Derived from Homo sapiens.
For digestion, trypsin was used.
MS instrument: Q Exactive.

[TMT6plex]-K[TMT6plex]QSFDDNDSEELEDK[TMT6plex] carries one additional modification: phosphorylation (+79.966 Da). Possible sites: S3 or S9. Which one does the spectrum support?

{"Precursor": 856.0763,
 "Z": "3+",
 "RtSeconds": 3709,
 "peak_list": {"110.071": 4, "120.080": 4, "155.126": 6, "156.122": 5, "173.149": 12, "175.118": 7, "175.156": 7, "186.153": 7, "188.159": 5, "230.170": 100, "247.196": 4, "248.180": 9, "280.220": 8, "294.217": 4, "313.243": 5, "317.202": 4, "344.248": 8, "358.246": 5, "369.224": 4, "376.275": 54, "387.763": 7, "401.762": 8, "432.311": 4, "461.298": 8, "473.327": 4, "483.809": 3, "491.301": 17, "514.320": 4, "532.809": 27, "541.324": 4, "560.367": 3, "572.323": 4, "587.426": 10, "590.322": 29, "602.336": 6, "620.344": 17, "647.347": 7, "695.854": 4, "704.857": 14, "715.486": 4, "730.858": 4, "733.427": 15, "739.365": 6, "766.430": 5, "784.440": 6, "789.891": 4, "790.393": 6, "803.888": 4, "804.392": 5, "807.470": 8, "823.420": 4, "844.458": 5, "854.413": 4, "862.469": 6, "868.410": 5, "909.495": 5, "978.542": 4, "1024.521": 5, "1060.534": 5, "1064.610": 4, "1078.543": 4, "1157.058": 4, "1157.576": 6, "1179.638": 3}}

The position is S9, as in [TMT6plex]-K[TMT6plex]QSFDDNDS[Phospho]EELEDK[TMT6plex]. Judged by b5++ at 532.809, b6++ at 590.322 and b8++ at 704.857, the fit is to S9 and not to S3.

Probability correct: 99%
Ions assigned: immonium F = 120.080 | intact tag = 230.170 | b1++ = 294.217 | b2++ = 358.246 | y1 = 376.275 | b3++ = 401.762 | y2 = 491.301 | b5++ = 532.809 | b1 = 587.426 | b6++ = 590.322 | y3-H2O = 602.336 | y3 = 620.344 | b7++ = 647.347 | b8-H2O++ = 695.854 | b8++ = 704.857 | b2 = 715.486 | y4 = 733.427 | b9-H3PO4++ = 739.365 | b10-H3PO4++ = 803.888 | b10-H3PO4++ M+1 = 804.392 | p-H3PO4+++ = 823.420 | y5-H2O = 844.458 | y5 = 862.469 | b11-H3PO4++ = 868.410 | y7-H3PO4 = 1060.534 | b5 = 1064.610 | b6 = 1179.638